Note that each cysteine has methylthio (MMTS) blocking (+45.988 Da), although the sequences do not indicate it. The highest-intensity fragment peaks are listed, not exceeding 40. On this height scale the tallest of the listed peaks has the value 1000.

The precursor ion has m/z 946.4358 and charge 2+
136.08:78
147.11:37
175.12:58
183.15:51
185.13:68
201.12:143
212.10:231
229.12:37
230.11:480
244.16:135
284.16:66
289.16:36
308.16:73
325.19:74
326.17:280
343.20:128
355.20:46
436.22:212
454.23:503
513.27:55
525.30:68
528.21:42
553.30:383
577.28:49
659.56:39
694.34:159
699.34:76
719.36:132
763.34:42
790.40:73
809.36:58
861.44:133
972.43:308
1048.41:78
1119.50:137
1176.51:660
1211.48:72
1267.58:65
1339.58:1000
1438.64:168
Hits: {"(-17.03)-QITQVYGFYDECLRK": "very high"}
Modifications: cyclisation to pyroglutamate on the N-terminus
Precursor mass error: -3.9 ppm
Bond coverage: 9 of 14
Precursor neutral mass: 1890.857 Da
Residues whose order the peaks leave open: Q1-T3, E11-R14
Fragment annotation:
147.11: y1
694.34: y5
809.36: y6
972.43: y7
1119.50: y8
1176.51: y9
1339.58: y10
1438.64: y11
326.17: b3
454.23: b4
553.30: b5
308.16: b3-H2O
436.22: b4-H2O
525.30: a5
212.10: int TQ-H2O
230.11: int TQ
325.19: int ITQ-H2O
343.20: int ITQ
136.08: imm. Y

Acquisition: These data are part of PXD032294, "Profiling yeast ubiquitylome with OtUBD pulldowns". The sample was sourced from Saccharomyces cerevisiae. Recorded for this sample: material: whole cell lysate, affinity pulldown eluate; medium: YPD; time: mid-exponential phase. Digestion was done with trypsin. MS used: Q Exactive.